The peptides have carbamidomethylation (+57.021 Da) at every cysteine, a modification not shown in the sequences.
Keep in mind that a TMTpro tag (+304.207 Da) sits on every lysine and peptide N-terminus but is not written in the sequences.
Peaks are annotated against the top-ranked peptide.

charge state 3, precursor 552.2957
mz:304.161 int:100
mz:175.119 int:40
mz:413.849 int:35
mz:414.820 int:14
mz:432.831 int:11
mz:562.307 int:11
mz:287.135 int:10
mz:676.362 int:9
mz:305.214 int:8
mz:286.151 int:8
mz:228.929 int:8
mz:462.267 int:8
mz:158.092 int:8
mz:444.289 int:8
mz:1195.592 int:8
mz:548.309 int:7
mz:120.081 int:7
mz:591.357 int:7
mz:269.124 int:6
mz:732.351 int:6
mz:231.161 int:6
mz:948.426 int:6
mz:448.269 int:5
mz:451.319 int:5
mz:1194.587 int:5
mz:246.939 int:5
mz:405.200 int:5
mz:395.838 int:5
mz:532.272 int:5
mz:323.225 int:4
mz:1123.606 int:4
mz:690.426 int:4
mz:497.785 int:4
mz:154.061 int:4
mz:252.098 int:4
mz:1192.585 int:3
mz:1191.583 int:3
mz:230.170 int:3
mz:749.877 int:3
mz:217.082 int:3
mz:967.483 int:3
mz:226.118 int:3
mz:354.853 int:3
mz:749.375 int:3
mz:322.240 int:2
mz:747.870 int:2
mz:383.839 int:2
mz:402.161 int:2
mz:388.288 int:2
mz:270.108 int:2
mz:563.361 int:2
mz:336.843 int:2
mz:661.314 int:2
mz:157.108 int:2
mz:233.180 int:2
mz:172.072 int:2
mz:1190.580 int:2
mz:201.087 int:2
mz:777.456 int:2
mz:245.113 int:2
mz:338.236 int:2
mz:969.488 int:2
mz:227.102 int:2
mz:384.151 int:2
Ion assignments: 304.16 (y2), 175.12 (y1), 562.31 (b7(2+)), 287.14 (y2-NH3), 676.36 (b9(2+)), 305.21 (cleaved tag), 286.15 (y2-H2O), 462.27 (b5(2+)), 158.09 (y1-NH3), 120.08 (immonium F), 591.36 (b2-NH3), 732.35 (y6), 231.16 (b1(2+)), 948.43 (y8), 532.27 (y4), 1123.61 (b7), 690.43 (b3-NH3), 497.79 (b6(2+)), 217.08 (internal-SE), 402.16 (y3-NH3), 661.31 (y5), 157.11 (y1-H2O), 201.09 (internal-EA), 777.46 (b4-NH3)
Possible sequences:
1) RFVSEAELDER (0.99)
Theoretical neutral mass: 1653.8647 Da | Precursor error: +0.4 ppm | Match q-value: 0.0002 | Order not fixed by the main ion series: F2-V3, S4-E5, L8-D9

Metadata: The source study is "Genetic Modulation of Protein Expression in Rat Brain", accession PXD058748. Taxonomy: Rattus norvegicus. Sample conditions: material: whole brain. The digestion used trypsin. Measured on Orbitrap Fusion (HCD).